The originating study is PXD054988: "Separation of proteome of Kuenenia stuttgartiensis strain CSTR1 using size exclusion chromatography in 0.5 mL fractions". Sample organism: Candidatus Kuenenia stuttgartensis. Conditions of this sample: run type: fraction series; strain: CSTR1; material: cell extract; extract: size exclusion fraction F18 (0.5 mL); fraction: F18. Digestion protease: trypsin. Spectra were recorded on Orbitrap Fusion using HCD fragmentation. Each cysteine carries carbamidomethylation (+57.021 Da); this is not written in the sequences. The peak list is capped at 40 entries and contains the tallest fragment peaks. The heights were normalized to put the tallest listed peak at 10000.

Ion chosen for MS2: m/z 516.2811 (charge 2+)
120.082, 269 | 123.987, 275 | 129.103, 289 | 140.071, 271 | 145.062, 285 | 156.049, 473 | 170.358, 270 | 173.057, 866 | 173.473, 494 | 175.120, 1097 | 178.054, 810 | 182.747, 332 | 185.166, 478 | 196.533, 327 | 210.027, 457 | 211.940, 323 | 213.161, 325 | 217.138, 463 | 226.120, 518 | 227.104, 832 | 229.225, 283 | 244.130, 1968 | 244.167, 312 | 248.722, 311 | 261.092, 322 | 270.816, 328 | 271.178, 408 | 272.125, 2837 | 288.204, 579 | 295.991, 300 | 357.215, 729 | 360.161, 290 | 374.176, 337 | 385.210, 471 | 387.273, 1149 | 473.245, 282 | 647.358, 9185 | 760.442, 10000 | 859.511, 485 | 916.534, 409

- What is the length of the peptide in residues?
  Residue count: 9.

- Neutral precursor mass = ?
  Multiplying (m/z − 1.00728) by 2 gives a neutral mass of 1030.548 Da.

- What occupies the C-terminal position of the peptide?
  The residue is arginine (R).

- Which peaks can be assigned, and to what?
  145.062 -> a2, 173.057 -> b2, 175.120 -> y1, 185.166 -> internal VL-CO, 213.161 -> internal VL, 244.130 -> a3, 261.092 -> internal ME, 271.178 -> y2-NH3, 272.125 -> b3, 288.204 -> y2, 357.215 -> a4, 360.161 -> internal MEV, 374.176 -> internal LME, 385.210 -> b4, 387.273 -> y3, 473.245 -> internal VLME, 647.358 -> y5, 760.442 -> y6, 859.511 -> y7, 916.534 -> y8

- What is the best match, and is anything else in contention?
  N[+0.9840]GVLMEVIR, confident, 99%